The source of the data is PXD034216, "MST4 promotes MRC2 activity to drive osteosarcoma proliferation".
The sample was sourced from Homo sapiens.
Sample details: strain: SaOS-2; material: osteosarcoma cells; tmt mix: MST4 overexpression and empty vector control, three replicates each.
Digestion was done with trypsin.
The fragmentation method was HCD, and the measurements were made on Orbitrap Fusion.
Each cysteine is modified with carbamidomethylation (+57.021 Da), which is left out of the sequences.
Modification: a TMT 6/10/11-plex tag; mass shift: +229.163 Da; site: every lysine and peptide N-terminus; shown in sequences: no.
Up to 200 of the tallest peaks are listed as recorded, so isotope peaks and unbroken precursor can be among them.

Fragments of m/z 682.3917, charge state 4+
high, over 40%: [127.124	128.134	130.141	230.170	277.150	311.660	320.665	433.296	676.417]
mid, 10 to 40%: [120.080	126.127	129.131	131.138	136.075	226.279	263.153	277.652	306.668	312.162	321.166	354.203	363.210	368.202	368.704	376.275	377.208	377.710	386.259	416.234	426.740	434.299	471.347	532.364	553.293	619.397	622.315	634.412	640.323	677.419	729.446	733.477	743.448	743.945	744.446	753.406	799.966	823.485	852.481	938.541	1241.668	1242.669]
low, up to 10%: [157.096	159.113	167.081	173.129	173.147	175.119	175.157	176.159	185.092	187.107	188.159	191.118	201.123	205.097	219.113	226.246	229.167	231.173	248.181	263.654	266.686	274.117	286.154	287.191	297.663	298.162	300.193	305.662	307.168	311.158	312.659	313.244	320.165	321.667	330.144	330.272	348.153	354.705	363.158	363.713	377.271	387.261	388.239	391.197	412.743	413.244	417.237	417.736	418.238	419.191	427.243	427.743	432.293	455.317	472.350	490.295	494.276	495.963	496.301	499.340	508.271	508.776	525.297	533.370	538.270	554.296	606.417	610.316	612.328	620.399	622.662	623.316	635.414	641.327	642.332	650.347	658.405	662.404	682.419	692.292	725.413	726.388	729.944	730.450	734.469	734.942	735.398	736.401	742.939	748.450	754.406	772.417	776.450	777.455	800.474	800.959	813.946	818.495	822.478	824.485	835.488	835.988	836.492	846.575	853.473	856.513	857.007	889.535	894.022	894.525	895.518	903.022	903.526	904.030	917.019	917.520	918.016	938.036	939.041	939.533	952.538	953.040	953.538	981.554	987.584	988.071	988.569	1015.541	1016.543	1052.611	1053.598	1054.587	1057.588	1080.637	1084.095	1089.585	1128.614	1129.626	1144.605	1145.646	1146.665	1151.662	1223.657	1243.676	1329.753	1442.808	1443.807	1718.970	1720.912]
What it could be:
- GEHSIVYLKPSYAFGSVGK, 99%
PTMs: only the fixed ones; Calculated mass: 2725.5412 Da; Precursor mass error: -1.3 ppm; Matched intensity: 80%; Bond coverage: 18 of 18; Protein match: Peptidyl-prolyl cis-trans isomerase FKBP4 (FKBP4, Q02790); Taxon: Homo sapiens; Observed mass: 2725.538 Da
Ion assignments:
F immonium	120.080
reporter	126.127
reporter	127.124
reporter	128.134
reporter	129.131
reporter	130.141
reporter	131.138
Y immonium	136.075
internal-VG	157.096
internal-SV-28	159.113
internal-PS-18	167.081
internal-SI-28	173.129
internal-PS	185.092
internal-SV	187.107
internal-AF-28	191.118
internal-SI	201.123
internal-FG	205.097
internal-AF	219.113
intact tag	230.170
intact tag M+1	231.173
y3^2+	266.686
b3^2+	277.150
b3^2+ M+1	277.652
b1	287.191
internal-SIV	300.193
b4-18^2+	311.660
b4-18^2+ M+1	312.162
b4^2+	320.665
b4^2+ M+1	321.166
b4^2+ M+2	321.667
internal-PSY-18	330.144
internal-PSY	348.153
b5-18^2+	368.202
b5-18^2+ M+1	368.704
y1	376.275
b5^2+	377.208
b5^2+ M+1	377.710
a2	388.239
internal-FGSV	391.197
b2	416.234
b2 M+1	417.237
internal-PSYA	419.191
b6^2+	426.740
b6^2+ M+1	427.243
b6^2+ M+2	427.743
y2	433.296
y2 M+1	434.299
internal-KP	455.317
internal-LK	471.347
internal-LK M+1	472.350
b9^3+	495.963
b9^3+ M+1	496.301
b7^2+	508.271
b7^2+ M+1	508.776
a3	525.297
y3	532.364
y3 M+1	533.370
b3	553.293
b3 M+1	554.296
y10-18^2+	612.328
y4	619.397
y4 M+1	620.399
b4-18	622.315
b4-18 M+1	623.316
internal-YLK	634.412
internal-YLK M+1	635.414
b4	640.323
b4 M+1	641.327
b4 M+2	642.332
y5-18	658.405
y5	676.417
y5 M+1	677.419
a5	725.413
internal-VYLK	733.477
b5-18	735.398
b5-18 M+1	736.401
b9^2+	743.448
b9^2+ M+1	743.945
b9^2+ M+2	744.446
b5	753.406
b5 M+1	754.406
y11^2+	799.966
y11^2+ M+1	800.474
y6	823.485
a6	824.485
b11^2+	835.488
b11^2+ M+1	835.988
b11^2+ M+2	836.492
b6	852.481
y12^2+	856.513
y7	894.525
b12^2+	917.019
b12^2+ M+1	917.520
b12^2+ M+2	918.016
y13^2+	938.036
y13^2+ M+1	938.541
y13^2+ M+2	939.041
b13^2+	952.538
b13^2+ M+1	953.040
b13^2+ M+2	953.538
y14^2+	987.584
b7	1015.541
b7 M+1	1016.543
b15^2+	1054.587
y8	1057.588
b16-17^2+	1089.585
b8	1128.614
b8 M+1	1129.626
y9	1144.605
y10-18	1223.657
y10	1241.668
y10 M+1	1242.669
y10 M+2	1243.676